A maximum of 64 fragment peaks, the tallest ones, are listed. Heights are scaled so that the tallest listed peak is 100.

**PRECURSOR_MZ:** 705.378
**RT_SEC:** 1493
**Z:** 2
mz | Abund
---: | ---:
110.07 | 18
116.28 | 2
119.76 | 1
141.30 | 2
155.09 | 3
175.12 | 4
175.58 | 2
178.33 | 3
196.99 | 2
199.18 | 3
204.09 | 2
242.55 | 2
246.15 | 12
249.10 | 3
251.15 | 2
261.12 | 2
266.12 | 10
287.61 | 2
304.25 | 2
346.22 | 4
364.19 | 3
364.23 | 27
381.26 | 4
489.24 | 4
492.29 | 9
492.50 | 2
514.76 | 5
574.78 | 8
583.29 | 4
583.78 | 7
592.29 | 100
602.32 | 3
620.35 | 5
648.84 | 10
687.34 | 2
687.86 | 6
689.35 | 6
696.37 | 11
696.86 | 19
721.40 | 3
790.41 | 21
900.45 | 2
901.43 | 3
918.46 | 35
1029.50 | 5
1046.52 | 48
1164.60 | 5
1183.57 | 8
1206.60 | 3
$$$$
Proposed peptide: LLHQQTSLNEAR
Est. probability: 0.99
Chemical formula: C59H100N20O20; Calculated monoisotopic mass: 1408.7423 Da; Intensity explained: 88%; Cleavages seen: 10 of 11; Precursor neutral mass: 1408.741 Da; Residues whose order the peaks leave open: N9-E10
Peak labels: H immonium 110.07, y1 175.12, a2 199.18, y2 246.15, internal LH 251.15, internal HQ 266.12, b3-18 346.22, b3 364.23, y4 489.24, b4 492.29, y9-18^2 514.76, y10-18^2 583.29, y10-17^2 583.78, y10^2 592.29, y5 602.32, b5 620.35, y11^2 648.84, y6 689.35, prec-18^2 696.37, prec-17^2 696.86, b6 721.40, y7 790.41, y8-18 900.45, y8-17 901.43, y8 918.46, y9-17 1029.50, y9 1046.52, b10 1164.60, y10 1183.57

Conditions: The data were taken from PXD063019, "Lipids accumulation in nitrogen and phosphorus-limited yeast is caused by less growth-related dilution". The study's record names Yarrowia lipolytica and Rhodotorula toruloides. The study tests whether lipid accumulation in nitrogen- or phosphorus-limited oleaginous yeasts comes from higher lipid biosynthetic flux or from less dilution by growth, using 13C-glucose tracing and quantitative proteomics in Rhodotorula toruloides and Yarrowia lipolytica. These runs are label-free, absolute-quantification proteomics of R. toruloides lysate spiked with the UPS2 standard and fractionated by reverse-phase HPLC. Recorded for this sample: strain: IFO0880; material: cells; method: label-free data-dependent acquisition, Orbitrap Fusion Lumos. Proteolysis was carried out with trypsin. MS2 fragmentation method: HCD.